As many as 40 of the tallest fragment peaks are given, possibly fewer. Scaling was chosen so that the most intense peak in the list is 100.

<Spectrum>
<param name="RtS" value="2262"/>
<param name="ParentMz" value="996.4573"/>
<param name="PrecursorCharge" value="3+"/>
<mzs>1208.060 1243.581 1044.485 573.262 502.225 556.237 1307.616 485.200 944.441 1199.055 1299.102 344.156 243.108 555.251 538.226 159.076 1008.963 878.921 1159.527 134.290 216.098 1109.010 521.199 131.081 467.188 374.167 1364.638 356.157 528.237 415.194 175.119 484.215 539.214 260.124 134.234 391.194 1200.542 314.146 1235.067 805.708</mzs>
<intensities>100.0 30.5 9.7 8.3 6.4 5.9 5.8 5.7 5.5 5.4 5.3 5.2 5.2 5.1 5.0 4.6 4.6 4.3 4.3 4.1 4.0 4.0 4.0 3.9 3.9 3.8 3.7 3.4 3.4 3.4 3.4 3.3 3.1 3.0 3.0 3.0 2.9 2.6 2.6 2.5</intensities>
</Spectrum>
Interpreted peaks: [(175.119, "y1 +R"), (878.921, "y15^2"), (944.441, "y16^2 +M"), (1008.963, "y17^2 +E"), (1044.485, "y18^2 +A"), (1109.010, "y19^2 +E"), (1159.527, "y20^2 +T"), (1208.060, "y21^2 +P"), (1243.581, "y22^2 +A"), (1307.616, "y23^2 +Q"), (1364.638, "y24^2 +N"), (159.076, "b2 +SA"), (260.124, "b3 +T"), (374.167, "b4 +N"), (502.225, "b5 +Q"), (573.262, "b6 +A"), (1199.055, "y21-H2O^2"), (1235.067, "y22-NH3^2"), (1299.102, "y23-NH3^2"), (356.157, "b4-H2O"), (484.215, "b5-H2O"), (485.200, "b5-NH3"), (555.251, "b6-H2O"), (556.237, "b6-NH3"), (131.081, "a2"), (216.098, "internal TN"), (243.108, "internal NQ"), (314.146, "internal NQA"), (344.156, "internal TNQ"), (415.194, "internal ATNQ")]
Proposed peptide: SATNQAPTEAEMGTEGEEGVFFMELRR [0.90]
Molecular formula: C125H195N35O46S2; Calculated monoisotopic mass: 2986.3437 Da; Bond coverage: 12 of 26; Measured neutral mass: 2986.350 Da; Stretches of unproven order: S1-A2, G13-R26

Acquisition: The biological source of the sample is Akkermansia muciniphila ATCC BAA-835. Conditions of this sample: strain: MucT (ATCC BAA-835); material: cells; medium: basal medium; treatment: vehicle control; time: 21 h. Proteins were digested with trypsin. These are HCD spectra acquired on Orbitrap Exploris 480.